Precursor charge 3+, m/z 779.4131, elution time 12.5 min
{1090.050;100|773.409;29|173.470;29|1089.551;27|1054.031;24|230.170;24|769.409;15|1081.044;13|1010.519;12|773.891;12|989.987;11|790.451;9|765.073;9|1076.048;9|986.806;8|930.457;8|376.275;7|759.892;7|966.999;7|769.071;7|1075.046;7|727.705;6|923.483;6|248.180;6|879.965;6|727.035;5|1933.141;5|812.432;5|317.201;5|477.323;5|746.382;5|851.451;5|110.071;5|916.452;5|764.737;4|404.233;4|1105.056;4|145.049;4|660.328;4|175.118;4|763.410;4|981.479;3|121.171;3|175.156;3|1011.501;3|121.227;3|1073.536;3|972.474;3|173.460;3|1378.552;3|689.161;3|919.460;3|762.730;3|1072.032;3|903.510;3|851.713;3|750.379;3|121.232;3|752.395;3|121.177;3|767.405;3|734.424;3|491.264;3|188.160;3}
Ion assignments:
m/z 376.275: y1 +K[TMT6plex]
m/z 477.323: y2 +T
m/z 812.432: y5 +PSE[Cation:Na]
m/z 851.451: y12^2
m/z 879.965: y13^2 +G
m/z 923.483: y14^2 +S
m/z 966.999: y15^2 +S
m/z 1010.519: y16^2 +S
m/z 317.201: b1 +[TMT6plex]-S
m/z 404.233: b2 +S
m/z 491.264: b3 +S
m/z 930.457: b15^2
m/z 972.474: b16-NH3^2
m/z 773.409: parent-H2O^3
m/z 230.170: cleaved tag
Leading candidate: [TMT6plex]-SSSSGPSSSSSK[TMT6plex]PSETK[TMT6plex] with a sodium ion in place of a proton (+21.982 Da); the site is not settled - 90%
Protein: Hsp90 chaperone protein kinase-targeting subunit (CTHT_0026190, G0S6B8)
Residues: 205-221
Taxon: Chaetomium thermophilum

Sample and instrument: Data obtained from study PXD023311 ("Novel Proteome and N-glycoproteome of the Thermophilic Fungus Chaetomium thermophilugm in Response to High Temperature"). Origin (species): Thermochaetoides thermophila. Sample details: strain: CGMCC 3.17990; material: mycelium; medium: CCM medium; time: 3 days growth; temperature: 30, 50 and 55 °C mixed in one TMT set; fraction: 3. The digesting enzyme was trypsin. Fragmentation was carried out by HCD, with Q Exactive Plus as the instrument.